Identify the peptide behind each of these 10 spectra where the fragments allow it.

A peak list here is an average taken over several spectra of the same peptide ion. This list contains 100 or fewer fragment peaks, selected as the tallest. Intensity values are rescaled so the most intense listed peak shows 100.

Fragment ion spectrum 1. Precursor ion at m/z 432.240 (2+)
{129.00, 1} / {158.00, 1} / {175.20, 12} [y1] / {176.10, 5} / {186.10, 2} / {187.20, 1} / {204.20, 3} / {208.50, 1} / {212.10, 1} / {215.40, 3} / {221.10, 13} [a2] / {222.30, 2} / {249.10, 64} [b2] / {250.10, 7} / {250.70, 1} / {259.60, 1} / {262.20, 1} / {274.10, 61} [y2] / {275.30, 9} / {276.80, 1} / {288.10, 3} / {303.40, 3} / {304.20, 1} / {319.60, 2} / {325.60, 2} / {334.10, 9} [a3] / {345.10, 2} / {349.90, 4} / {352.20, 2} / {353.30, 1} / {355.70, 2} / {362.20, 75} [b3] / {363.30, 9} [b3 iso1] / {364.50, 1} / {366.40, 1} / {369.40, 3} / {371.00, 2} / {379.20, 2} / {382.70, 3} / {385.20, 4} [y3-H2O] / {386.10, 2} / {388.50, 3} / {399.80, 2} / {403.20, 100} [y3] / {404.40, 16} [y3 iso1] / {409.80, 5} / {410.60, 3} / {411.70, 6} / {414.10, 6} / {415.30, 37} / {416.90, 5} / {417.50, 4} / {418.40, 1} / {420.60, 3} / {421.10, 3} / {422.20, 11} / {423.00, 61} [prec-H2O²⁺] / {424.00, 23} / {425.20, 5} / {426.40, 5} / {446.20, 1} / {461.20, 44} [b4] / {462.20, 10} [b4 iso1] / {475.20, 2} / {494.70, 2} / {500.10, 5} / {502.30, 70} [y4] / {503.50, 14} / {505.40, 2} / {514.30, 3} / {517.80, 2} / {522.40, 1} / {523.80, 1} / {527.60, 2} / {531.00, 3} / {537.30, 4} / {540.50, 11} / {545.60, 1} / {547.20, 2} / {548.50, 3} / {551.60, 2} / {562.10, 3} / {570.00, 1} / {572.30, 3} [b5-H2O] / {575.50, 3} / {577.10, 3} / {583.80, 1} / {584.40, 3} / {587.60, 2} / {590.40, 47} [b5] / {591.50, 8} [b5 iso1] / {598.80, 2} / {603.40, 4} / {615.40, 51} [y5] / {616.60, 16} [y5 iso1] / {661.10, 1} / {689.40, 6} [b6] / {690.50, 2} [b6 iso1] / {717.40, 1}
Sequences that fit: {"Q[Gln->pyro-Glu]HLVEVR": "95%"}
Molecular formula: C38H62N12O11 | Theoretical neutral mass: 862.4661 Da | Matched intensity: 70%

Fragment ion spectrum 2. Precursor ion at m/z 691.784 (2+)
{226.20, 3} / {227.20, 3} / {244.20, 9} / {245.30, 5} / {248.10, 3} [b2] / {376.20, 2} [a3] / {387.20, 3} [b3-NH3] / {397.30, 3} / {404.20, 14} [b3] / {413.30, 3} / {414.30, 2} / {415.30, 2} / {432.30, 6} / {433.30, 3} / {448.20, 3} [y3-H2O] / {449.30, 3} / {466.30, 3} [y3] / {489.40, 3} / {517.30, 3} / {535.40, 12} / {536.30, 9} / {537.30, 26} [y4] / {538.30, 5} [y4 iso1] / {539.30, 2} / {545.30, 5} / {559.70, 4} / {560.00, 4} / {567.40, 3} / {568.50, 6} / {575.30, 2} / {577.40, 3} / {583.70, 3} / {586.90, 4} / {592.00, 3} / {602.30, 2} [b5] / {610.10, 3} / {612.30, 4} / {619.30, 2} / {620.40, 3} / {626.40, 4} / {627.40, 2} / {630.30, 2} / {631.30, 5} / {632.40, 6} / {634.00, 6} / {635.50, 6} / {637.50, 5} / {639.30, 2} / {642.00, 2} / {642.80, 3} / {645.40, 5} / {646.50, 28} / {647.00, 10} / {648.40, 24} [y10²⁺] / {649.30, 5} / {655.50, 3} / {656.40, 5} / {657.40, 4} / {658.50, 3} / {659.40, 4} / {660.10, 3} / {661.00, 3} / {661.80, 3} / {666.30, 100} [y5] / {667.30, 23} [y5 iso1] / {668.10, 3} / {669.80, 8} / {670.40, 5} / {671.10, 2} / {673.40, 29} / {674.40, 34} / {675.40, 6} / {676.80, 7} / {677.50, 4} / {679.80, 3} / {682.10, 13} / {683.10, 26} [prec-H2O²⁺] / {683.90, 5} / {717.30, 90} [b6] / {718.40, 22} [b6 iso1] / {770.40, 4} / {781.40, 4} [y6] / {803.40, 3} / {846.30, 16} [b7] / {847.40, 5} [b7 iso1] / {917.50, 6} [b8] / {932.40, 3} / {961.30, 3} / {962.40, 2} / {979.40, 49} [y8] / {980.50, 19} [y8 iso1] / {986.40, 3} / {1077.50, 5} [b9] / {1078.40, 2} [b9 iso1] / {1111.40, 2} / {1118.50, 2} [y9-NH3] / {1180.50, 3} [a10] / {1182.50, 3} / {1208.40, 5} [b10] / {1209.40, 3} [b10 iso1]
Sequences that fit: {"SC[Carbamidomethyl]RPTDEAC[Carbamidomethyl]MR": "99%"}
Molecular formula: C51H87N19O20S3 | Theoretical neutral mass: 1381.5537 Da | Matched intensity: 55%

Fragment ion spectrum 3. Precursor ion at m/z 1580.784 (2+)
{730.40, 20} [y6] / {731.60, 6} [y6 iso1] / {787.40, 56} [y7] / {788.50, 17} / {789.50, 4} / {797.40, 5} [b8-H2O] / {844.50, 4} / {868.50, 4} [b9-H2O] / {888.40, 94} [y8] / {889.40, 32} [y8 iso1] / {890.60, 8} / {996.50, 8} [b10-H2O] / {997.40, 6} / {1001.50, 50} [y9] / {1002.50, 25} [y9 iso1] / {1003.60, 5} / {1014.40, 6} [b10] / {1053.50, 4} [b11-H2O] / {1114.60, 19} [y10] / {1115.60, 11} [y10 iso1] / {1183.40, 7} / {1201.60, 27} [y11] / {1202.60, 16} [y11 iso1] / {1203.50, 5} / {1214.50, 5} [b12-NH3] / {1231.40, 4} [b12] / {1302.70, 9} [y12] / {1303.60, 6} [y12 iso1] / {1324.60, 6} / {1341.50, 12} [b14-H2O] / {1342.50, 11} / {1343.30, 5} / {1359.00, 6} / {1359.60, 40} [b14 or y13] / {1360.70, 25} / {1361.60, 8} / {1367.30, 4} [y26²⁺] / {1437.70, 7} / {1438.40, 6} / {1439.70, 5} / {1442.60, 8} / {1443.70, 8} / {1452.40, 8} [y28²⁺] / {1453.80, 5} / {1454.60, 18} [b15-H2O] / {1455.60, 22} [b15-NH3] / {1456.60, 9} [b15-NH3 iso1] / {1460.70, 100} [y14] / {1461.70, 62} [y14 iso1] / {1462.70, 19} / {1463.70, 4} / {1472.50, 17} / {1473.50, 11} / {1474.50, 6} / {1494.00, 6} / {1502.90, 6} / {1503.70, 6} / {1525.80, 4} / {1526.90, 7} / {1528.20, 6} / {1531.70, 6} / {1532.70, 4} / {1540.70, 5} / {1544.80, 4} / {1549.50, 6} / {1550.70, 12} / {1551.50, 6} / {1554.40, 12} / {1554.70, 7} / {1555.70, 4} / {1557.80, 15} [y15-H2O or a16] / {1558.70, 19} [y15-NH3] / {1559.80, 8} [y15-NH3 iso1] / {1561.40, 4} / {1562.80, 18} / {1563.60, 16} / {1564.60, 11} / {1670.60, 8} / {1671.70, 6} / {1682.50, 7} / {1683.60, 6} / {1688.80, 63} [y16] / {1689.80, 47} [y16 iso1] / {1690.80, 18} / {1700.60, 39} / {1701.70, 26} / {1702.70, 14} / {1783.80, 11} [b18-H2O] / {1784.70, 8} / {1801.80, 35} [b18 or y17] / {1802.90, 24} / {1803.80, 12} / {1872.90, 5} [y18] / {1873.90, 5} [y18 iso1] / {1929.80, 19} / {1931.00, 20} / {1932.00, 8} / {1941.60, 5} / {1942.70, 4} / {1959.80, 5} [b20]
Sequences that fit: {"VGTGLNLC[Carbamidomethyl]AQGC[Carbamidomethyl]GAILDTGTSLITGPSEEIR": "99%"}
Molecular formula: C131H222N38O48S2 | Theoretical neutral mass: 3159.5540 Da | Matched intensity: 60%

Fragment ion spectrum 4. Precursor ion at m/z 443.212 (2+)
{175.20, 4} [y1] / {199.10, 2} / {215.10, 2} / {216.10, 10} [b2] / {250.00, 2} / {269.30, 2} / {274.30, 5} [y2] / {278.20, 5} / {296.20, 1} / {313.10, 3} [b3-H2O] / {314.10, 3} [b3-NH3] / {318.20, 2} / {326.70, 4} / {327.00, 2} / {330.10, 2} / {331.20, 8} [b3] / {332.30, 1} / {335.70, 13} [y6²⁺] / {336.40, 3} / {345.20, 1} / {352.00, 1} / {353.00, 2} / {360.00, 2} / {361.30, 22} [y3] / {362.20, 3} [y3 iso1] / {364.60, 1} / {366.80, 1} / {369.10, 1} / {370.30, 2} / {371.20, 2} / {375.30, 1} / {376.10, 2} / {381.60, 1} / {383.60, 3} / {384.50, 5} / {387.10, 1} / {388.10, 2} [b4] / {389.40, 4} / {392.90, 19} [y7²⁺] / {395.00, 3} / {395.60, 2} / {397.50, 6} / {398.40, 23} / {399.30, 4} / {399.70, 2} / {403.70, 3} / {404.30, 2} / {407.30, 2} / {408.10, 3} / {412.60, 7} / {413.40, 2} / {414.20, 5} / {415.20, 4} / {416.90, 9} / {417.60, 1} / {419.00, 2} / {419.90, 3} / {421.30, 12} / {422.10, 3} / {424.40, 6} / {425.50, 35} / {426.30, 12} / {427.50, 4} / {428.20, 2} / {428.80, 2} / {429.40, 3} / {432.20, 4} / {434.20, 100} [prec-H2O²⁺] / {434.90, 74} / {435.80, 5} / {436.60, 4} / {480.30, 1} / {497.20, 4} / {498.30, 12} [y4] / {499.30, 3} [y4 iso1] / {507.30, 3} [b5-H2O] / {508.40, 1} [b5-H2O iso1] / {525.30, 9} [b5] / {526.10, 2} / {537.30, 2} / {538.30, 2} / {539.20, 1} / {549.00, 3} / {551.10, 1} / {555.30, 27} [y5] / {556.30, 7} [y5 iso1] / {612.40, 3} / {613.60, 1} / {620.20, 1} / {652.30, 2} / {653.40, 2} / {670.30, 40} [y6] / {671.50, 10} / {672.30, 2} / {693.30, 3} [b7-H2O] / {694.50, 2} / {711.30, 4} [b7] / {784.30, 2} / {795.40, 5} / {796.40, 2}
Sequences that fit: {"TNDGHSVR": "99%"}
Molecular formula: C34H56N14O14 | Theoretical neutral mass: 884.4100 Da | Matched intensity: 46%

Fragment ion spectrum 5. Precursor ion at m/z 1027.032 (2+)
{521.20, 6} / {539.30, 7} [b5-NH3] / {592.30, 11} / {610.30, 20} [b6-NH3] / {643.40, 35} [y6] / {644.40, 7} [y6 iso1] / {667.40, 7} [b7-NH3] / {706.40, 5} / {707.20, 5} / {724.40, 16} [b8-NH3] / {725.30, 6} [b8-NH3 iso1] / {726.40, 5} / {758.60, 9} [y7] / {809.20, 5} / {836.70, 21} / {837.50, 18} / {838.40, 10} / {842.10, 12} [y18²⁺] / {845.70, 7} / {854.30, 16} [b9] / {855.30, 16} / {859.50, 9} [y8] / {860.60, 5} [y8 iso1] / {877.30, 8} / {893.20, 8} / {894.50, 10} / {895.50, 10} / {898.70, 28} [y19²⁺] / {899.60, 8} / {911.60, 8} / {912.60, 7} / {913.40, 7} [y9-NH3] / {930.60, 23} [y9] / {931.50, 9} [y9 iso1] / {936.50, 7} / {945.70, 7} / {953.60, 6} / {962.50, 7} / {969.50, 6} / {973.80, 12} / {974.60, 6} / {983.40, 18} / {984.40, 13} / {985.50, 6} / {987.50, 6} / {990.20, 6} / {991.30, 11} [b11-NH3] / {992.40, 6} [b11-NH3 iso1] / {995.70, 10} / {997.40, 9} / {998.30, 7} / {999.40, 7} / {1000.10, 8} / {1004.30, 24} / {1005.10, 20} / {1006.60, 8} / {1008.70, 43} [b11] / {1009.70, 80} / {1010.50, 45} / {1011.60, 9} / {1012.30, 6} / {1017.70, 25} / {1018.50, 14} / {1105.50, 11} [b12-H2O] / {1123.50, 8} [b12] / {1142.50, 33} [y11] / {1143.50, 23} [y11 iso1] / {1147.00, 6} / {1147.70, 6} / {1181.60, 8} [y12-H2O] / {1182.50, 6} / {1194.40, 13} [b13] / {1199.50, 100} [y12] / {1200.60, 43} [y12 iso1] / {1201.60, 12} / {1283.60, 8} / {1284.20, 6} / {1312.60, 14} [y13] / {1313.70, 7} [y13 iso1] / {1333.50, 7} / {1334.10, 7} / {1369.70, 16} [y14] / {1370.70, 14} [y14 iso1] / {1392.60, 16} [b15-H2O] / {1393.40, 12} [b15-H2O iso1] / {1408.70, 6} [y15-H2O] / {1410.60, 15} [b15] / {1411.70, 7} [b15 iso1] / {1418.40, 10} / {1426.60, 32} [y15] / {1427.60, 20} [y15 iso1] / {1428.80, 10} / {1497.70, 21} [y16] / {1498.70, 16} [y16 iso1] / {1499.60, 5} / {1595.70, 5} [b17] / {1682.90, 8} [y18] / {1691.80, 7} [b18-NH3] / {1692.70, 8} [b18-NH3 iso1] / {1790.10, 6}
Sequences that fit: {"QELGQAGGLGPDATDGQLVVK": "99%"}
Molecular formula: C87H145N25O32 | Theoretical neutral mass: 2052.0487 Da | Matched intensity: 54%

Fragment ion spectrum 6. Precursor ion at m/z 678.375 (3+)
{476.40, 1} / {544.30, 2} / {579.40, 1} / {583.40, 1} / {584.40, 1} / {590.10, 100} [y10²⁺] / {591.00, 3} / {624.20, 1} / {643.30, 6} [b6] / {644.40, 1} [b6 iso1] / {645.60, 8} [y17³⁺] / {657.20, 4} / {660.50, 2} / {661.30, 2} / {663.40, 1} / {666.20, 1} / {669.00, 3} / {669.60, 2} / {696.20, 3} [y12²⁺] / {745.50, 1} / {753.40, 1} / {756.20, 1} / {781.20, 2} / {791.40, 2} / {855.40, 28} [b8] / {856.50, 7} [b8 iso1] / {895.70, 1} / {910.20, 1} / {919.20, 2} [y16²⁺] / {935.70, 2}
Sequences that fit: {"VPEM[Oxidation]AVPDVRIPEVQLPK": "65%", "IPDM[Oxidation]AVPDVRLPEVQLPK": "25%"}
More than one peptide fits the precursor and some of the fragments.

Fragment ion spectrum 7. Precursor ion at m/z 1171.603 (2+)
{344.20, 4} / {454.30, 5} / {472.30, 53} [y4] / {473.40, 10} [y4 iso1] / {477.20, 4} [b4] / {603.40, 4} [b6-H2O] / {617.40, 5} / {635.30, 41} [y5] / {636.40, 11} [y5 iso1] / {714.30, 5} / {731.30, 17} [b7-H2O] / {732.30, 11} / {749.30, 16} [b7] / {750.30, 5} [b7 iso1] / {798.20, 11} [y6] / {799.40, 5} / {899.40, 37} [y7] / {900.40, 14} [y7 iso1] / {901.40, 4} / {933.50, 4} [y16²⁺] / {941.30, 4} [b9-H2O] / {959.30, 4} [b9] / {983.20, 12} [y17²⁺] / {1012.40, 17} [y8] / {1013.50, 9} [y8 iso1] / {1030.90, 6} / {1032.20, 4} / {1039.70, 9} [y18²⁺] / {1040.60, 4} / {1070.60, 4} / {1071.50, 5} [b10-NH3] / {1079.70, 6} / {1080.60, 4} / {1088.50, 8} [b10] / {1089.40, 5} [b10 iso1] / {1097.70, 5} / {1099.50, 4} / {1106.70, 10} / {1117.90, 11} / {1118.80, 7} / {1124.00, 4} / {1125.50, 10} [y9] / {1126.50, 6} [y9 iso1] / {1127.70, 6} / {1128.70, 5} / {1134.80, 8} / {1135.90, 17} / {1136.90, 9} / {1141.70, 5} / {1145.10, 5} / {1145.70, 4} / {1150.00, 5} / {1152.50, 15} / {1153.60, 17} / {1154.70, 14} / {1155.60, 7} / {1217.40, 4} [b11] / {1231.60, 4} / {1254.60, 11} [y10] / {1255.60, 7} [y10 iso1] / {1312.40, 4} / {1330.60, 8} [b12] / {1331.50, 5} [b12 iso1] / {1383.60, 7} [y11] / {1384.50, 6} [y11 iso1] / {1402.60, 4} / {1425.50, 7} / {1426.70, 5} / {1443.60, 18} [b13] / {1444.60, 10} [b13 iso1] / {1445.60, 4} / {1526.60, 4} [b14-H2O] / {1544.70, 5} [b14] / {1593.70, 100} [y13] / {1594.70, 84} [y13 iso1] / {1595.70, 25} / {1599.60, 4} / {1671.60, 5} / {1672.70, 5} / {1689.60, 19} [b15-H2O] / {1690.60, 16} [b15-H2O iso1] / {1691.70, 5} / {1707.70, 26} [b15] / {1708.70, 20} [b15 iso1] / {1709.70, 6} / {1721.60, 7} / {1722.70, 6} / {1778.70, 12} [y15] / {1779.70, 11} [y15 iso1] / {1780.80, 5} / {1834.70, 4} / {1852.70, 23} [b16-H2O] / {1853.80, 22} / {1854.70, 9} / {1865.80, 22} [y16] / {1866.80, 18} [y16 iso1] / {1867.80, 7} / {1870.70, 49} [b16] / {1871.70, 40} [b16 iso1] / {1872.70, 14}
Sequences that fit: {"TYLVSGQPLEEIITYYPPMK": "99%"}
Molecular formula: C110H168N22O32S | Theoretical neutral mass: 2341.1916 Da | Matched intensity: 69%

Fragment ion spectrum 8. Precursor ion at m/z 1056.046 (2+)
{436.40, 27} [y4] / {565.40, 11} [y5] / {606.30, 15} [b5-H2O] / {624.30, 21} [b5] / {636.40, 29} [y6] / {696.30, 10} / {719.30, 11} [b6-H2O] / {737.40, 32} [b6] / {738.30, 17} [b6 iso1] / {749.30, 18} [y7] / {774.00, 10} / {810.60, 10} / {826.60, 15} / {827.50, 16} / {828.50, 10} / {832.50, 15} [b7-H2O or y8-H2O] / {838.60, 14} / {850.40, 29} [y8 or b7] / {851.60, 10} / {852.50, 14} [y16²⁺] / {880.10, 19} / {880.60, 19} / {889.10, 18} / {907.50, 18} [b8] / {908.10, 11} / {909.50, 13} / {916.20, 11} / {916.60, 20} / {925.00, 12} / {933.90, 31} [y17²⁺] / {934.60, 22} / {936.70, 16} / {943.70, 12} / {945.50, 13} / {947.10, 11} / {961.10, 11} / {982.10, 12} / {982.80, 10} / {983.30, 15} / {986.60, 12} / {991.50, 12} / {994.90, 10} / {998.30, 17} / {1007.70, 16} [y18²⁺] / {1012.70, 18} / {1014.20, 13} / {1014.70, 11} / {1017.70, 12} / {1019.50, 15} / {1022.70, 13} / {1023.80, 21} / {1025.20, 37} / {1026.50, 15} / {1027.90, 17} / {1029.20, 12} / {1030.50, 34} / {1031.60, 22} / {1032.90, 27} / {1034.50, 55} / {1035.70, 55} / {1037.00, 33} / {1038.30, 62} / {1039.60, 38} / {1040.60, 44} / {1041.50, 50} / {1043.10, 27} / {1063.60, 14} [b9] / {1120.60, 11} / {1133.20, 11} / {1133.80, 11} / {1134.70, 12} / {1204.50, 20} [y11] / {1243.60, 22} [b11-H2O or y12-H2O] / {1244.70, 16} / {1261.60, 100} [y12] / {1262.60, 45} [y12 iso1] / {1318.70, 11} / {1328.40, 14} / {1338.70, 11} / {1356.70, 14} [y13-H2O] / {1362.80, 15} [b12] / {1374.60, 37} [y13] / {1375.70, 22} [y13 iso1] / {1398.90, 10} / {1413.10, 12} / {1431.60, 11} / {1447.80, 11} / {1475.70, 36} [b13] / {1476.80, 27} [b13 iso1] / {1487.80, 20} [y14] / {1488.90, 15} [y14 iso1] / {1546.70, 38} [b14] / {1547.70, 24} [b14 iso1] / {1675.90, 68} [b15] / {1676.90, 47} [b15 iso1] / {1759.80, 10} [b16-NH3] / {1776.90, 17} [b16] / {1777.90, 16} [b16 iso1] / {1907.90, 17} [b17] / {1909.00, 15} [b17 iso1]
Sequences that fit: {"PFYSEILGRPTTLAETMGK": "99%"}
Molecular formula: C95H151N23O29S | Theoretical neutral mass: 2110.0769 Da | Matched intensity: 45%

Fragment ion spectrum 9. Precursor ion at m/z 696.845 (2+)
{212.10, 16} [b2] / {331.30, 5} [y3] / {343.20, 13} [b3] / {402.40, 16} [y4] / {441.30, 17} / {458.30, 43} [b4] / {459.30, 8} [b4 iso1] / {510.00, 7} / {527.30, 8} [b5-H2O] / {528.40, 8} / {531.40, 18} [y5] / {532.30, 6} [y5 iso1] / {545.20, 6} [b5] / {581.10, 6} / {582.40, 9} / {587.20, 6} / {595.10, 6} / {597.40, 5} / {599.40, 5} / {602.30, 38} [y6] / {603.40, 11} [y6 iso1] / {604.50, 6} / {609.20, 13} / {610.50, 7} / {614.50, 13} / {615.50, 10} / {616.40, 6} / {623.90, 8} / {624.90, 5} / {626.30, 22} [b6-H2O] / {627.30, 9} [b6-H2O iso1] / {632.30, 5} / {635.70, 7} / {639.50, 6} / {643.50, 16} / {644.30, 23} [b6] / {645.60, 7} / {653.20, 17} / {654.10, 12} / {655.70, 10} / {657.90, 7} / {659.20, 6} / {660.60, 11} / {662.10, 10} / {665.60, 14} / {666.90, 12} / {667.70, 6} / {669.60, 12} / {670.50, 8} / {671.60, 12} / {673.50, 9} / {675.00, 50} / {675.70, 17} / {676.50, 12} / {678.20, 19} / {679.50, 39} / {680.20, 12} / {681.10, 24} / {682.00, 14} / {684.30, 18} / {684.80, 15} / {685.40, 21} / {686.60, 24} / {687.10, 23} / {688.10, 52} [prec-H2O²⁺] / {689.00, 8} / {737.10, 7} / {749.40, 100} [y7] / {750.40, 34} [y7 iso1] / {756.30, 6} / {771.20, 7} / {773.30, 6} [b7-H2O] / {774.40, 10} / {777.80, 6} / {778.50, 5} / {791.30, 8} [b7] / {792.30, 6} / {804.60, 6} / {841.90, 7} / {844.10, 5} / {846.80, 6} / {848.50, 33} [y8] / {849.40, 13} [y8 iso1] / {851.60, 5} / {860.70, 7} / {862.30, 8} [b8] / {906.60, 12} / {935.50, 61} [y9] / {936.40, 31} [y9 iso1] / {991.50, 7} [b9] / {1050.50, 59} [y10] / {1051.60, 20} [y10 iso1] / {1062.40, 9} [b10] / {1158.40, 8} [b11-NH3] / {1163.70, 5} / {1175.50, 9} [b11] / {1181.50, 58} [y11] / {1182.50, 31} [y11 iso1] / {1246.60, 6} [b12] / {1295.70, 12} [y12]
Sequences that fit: {"PNMDSVFAEAIAK": "99%"}
Molecular formula: C61H97N15O20S | Theoretical neutral mass: 1391.6755 Da | Matched intensity: 53%

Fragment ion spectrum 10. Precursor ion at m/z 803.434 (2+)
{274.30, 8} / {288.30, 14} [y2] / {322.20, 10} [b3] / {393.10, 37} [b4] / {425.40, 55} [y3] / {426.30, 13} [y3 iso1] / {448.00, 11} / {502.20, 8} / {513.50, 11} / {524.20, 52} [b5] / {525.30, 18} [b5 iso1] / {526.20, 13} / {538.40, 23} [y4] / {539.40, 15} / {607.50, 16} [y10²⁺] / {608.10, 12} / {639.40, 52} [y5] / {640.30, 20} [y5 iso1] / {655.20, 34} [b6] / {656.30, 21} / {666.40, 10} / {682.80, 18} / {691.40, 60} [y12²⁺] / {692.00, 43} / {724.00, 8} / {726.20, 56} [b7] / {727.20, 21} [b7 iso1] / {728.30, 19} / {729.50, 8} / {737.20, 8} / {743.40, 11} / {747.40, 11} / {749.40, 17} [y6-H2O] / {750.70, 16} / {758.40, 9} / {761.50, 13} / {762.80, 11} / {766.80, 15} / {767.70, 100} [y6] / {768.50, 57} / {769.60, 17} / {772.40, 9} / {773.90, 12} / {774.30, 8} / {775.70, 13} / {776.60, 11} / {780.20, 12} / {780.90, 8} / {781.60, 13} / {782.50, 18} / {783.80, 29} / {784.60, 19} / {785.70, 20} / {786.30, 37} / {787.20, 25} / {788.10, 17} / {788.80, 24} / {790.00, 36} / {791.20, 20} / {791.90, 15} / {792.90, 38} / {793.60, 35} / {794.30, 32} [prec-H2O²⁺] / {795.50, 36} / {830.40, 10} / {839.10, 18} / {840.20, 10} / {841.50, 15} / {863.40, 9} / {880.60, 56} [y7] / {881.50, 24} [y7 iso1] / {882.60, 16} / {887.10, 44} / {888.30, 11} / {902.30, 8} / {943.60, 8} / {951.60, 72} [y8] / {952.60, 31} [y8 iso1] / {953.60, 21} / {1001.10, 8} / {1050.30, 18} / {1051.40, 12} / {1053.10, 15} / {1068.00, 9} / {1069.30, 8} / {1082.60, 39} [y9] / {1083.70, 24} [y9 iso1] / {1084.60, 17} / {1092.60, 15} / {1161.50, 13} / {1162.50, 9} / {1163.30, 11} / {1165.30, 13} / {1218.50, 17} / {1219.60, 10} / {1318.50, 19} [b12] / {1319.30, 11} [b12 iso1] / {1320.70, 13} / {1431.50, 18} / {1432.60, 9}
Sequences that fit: {"Q[Gln->pyro-Glu]LPAMMALQTLHLR": "99%"}
Molecular formula: C71H120N20O18S2 | Theoretical neutral mass: 1604.8531 Da | Matched intensity: 43%

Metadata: Sample: Rattus norvegicus. Frag. method: CID. Fragments were measured at unit resolution, so match them within 0.5 m/z.